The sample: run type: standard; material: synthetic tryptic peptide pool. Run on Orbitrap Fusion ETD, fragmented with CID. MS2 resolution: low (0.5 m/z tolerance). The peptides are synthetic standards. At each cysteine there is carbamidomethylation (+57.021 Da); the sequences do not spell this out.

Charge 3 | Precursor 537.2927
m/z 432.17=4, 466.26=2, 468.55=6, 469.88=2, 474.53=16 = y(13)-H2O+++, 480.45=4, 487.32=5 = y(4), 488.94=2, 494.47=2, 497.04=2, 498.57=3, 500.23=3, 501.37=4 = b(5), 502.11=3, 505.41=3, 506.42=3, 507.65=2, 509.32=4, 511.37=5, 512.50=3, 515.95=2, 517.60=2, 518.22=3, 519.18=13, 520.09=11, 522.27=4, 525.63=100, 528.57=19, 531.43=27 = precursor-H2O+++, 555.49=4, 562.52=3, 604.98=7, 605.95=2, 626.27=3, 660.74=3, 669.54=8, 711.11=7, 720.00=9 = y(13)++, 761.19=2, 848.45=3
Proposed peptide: GNTEVIHTGTLQRLA 99%
Mods: none
Formula: C68H116N22O23
Precursor error: -1.3 ppm
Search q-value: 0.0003
Observed mass: 1608.856 Da
Order not shown by the fragments: G1-N2, T3-V5, I6-L11, Q12-A15